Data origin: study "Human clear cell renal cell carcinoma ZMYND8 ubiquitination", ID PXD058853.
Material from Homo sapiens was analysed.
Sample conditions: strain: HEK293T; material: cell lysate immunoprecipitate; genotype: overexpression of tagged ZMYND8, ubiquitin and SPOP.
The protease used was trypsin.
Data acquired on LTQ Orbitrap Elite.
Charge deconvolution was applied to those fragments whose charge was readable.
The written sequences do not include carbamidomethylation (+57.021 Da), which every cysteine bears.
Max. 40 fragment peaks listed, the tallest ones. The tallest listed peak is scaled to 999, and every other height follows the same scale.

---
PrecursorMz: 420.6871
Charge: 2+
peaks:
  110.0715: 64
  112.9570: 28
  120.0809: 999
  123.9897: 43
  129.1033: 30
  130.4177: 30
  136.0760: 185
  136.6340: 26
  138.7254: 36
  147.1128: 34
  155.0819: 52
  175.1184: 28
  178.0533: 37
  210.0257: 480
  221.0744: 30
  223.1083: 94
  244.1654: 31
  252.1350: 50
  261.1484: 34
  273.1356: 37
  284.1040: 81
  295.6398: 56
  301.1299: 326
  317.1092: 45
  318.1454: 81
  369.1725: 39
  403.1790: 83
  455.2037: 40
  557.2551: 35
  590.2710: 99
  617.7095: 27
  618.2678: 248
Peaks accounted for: immonium F = 120.08, b2 = 301.13, b5 = 618.27, immonium Y = 136.08, a5 = 590.27, y2 = 223.11, internal-PGY = 318.15, immonium H = 110.07, internal-PG = 155.08, b4 = 455.20, a2 = 273.14
Likeliest peptide: YHPGYFG (leaning)